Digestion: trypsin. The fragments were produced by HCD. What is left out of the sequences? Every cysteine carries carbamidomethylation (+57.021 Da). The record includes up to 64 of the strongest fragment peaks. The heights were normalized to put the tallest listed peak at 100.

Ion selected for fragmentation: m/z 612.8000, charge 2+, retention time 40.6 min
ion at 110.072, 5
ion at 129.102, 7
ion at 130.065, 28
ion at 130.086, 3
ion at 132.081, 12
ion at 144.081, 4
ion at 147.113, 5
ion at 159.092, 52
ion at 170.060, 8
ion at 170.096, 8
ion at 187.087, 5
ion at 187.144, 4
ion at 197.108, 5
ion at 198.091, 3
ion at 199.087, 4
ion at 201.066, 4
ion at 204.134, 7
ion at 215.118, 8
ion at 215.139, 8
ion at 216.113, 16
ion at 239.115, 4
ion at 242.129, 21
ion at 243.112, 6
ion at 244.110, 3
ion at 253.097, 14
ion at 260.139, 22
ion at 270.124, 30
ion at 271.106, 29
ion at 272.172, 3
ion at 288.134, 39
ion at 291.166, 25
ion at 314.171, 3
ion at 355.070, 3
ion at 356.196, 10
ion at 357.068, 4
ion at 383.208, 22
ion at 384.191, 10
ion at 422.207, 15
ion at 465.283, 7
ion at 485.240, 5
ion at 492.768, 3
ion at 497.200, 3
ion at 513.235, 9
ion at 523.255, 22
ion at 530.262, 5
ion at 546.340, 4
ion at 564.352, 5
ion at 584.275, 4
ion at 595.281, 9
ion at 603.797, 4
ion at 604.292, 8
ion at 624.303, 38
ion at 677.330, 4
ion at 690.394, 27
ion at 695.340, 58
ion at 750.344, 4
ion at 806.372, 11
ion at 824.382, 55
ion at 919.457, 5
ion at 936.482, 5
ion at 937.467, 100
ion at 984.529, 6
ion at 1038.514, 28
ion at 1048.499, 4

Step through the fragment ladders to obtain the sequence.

For precursor m/z 612.8000 and charge 2+: neutral mass 1223.585 Da.

y ions read from the C-terminal end; the starting point is water plus a proton (19.018):
y1 147.113: +128.095 = K
y2 204.134: +57.021 = G
y3 291.166: +87.032 = S
y4 422.207: +131.041 = M
y5 523.255: +101.048 = T
y6 624.303: +101.048 = T
y7 695.340: +71.037 = A
y8 824.382: +129.042 = a gap consistent with E
y9 937.467: +113.085 = L/I
y10 1038.514: +101.047 = T
Interval from the last y ion to the full peptide (MH+): 186.08 = W

b-ion ladder, read starting at the N-terminus, from a single proton (1.007):
b2 288.134: +287.127 = a gap that may be M + R, or T + W (this step gives no order)
b4 530.262: +242.128 = a gap that may be E + L/I, or K + N (this step gives no order)

From these steps alone: WTL<gap 129.042>ATTMSGK. I and L are not distinguished.

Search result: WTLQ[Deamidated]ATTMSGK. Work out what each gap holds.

The gap of 129.042 is Q[Deamidated], calculated 129.043.
Whole peptide: calculated 1223.586 Da, measured 1223.585.

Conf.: 99%
Peak identities:
129.102 y1-H2O
130.086 y1-NH3
147.113 y1
159.092 immonium W
187.144 TL-CO internal
204.134 y2
215.139 TL internal
260.139 a2
270.124 b2-H2O
288.134 b2
291.166 y3
314.171 LQ[Deamidated]A internal
383.208 b3-H2O
422.207 y4
513.235 b4-NH3
523.255 y5
530.262 b4
584.275 b5-NH3
603.797 precursor-H2O²⁺
604.292 precursor-NH3²⁺
624.303 y6
677.330 y7-H2O
695.340 y7
806.372 y8-H2O
824.382 y8
919.457 y9-H2O
937.467 y9
1038.514 y10